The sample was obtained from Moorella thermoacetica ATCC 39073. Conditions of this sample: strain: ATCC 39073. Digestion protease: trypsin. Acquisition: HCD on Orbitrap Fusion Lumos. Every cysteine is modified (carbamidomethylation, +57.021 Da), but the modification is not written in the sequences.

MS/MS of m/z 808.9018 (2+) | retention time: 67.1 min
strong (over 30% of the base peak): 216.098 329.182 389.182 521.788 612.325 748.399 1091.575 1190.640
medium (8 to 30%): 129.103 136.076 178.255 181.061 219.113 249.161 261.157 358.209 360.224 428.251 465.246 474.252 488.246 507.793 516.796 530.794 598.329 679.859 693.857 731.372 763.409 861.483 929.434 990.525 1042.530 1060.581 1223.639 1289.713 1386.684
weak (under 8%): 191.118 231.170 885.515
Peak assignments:
ion	m/z
y4	358.21
y10	929.43
y11	1042.53
b2	219.11
y1-H2O	129.10
a2	191.12
First choice: AFINEIGGDNIDGPGK [0.90]
PTMs: none
Chemical formula: C70H109N19O25
Explained intensity: 8%
Bonds covered: 4 of 15
Residues the ladder does not order: A1-F2, I3-E5, G7-D12, G13-K16